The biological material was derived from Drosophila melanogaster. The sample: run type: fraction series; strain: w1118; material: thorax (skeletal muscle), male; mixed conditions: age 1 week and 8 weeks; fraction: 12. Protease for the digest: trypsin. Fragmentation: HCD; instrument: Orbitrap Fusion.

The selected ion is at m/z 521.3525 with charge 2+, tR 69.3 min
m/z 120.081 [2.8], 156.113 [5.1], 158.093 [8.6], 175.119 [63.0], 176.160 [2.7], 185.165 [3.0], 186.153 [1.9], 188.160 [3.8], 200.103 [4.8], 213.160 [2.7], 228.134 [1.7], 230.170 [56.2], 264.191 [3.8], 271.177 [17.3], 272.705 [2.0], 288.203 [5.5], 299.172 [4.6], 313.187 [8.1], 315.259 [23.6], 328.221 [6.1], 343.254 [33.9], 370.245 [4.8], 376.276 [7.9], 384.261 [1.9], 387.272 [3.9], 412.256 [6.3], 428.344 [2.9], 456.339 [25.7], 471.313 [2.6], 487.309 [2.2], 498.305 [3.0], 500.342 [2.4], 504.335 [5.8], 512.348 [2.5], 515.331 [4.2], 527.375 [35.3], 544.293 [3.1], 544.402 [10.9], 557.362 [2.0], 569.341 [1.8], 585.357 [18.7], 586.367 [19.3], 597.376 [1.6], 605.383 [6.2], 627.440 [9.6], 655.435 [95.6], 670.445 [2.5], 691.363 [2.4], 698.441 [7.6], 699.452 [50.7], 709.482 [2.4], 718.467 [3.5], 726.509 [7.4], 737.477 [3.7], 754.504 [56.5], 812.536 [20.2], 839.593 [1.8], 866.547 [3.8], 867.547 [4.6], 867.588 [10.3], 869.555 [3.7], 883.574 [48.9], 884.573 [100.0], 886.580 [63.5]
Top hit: [TMT6plex]-IIAQVIR
Certainty: confident, 99%
Next best: none in contention
Elemental formula: C45[13C]4H89N12[15N]O11
Calculated mass: 1040.6909 Da
Precursor error: -0.4 ppm
Matched intensity: 62%
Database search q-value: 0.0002
Observed mass: 1040.690 Da
Residues the ladder does not order: none
Ion assignments:
y1-NH3	158.093
y1	175.119
VI-CO internal	185.165
AQ internal	200.103
VI internal	213.160
QV internal	228.134
intact tag	230.170
y2-NH3	271.177
y2	288.203
AQV internal	299.172
IAQ internal	313.187
a1	315.259
b1	343.254
y3-NH3	370.245
y3	387.272
IAQV internal	412.256
a2	428.344
b2	456.339
y4-NH3	498.305
p-H2O++	512.348
y4	515.331
b3	527.375
y5-NH3	569.341
y5	586.367
a4	627.440
b4	655.435
y6	699.452
a5	726.509
b5-NH3	737.477
b5	754.504
a6	839.593
b6	867.588